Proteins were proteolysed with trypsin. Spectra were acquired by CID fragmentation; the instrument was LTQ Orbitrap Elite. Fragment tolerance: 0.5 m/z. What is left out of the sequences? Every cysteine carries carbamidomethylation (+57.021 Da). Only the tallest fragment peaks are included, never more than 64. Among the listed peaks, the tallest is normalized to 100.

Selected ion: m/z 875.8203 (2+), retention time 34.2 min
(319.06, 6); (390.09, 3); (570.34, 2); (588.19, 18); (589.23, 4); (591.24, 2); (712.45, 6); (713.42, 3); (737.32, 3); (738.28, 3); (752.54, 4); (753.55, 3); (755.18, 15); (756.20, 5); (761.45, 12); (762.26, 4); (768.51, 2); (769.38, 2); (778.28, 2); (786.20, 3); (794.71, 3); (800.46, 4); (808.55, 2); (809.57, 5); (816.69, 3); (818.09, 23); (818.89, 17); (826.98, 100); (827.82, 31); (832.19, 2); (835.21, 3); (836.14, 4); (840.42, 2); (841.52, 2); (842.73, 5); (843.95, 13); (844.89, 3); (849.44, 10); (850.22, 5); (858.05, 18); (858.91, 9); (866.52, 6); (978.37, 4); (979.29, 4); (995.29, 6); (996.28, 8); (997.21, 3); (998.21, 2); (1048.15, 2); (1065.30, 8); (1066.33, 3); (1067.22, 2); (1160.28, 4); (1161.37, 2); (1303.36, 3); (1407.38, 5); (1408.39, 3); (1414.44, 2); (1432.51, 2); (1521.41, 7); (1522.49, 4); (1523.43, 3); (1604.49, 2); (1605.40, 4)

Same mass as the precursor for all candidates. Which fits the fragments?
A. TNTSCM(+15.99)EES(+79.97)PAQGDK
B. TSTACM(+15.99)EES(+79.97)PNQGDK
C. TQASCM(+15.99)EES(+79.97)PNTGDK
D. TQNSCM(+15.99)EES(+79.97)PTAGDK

D, peptide TQNSCM(+15.99)EES(+79.97)PTAGDK.

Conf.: 98%
What each peak is:
- y3, 319.06
- y4, 390.09
- y6-H2O, 570.34
- y6, 588.19
- y6 isotope, 589.23
- b5, 591.24
- y7, 755.18
- y7 isotope, 756.20
- y13++, 761.45
- y8-H3PO4, 786.20
- prec-H3PO4++, 826.98
- b8-H2O, 978.37
- b8-NH3, 979.29
- y9-H2O, 995.29
- b8, 996.28
- b8 isotope, 997.21
- b9-H3PO4, 1065.30
- b9-H3PO4 isotope, 1066.33
- y10, 1160.28
- y10 isotope, 1161.37
- y11-NH3, 1303.36
- y12, 1407.38
- y12 isotope, 1408.39
- b12-H2O, 1414.44
- b12, 1432.51
- y13, 1521.41
- y13 isotope, 1522.49
- b14, 1604.49